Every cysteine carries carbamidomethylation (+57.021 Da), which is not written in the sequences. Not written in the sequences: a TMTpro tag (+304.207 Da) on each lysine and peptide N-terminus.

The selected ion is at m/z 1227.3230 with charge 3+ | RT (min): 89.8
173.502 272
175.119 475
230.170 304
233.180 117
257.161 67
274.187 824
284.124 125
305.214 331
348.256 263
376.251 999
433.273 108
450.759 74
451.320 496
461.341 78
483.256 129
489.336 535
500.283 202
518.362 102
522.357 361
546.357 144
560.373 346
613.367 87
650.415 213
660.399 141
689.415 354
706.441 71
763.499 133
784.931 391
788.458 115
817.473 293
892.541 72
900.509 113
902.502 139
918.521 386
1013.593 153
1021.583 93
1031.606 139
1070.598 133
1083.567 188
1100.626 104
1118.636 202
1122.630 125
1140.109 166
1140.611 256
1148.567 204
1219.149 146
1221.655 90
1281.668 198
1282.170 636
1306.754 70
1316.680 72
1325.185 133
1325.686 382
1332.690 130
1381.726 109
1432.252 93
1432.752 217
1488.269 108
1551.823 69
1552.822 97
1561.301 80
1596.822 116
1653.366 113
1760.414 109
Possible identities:
* ALAEQTISPGELPAATAGEPSASRPNFVIPEVR: almost certain
Calculated mass: 3678.9542 Da | Bonds covered: 16 of 32 | Protein: Regulator of G-protein signaling 3 (Rgs3, P49797) | Location: 601-633 | Organism: Rattus norvegicus | Precursor neutral mass: 3678.947 Da | Order taken from the database: P9-E11, P13-E19, P20-R24, P25-V28, P30-E31
Marked peaks: y1+ 175.119 | y2+ 274.187 | y4+ 500.283 | y5+ 613.367 | y9+ 1070.598 | y14++ 784.931 | y21++ 1083.567 | y22++ 1140.109 | y25++ 1281.668 | y26++ 1325.185 | y27++ 1381.726 | y28++ 1432.252 | b1+ 376.251 | b2+ 489.336 | b3+ 560.373 | b4+ 689.415 | b5+ 817.473 | b6+ 918.521 | b7+ 1031.606 | b8+ 1118.636 | y2-NH3+ 257.161 | y4-NH3+ 483.256 | y14-NH3+ 1551.823 | y26-NH3++ 1316.680 | b6-H2O+ 900.509 | b7-H2O+ 1013.593 | b8-H2O+ 1100.626 | a1+ 348.256 | a2+ 461.341 | p-NH3+++ 1221.655 | PGE internal 284.124 | whole tag 305.214 | y22++ M+1 1140.611 | y26++ M+1 1325.686 | y28++ M+1 1432.752
Likely also present: AGLNQNMDAITEELQAK [z=2] - b2+ 433.273 | y1+ 451.320 | y2+ 522.357 | b3+ 546.357 | y3+ 650.415 | b4+ 660.399 | y4+ 763.499 | b5+ 788.458 | y5+ 892.541 | b6+ 902.502 | y6+ 1021.583 | y7+ 1122.630 | b8+ 1148.567 | y9+ 1306.754 | b10+ 1332.690 | y11+ 1552.822

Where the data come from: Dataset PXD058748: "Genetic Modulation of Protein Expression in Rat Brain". Source organism: Rattus norvegicus. Sample conditions: material: whole brain. Digestion: trypsin. Fragmentation by HCD; spectra measured on Orbitrap Fusion.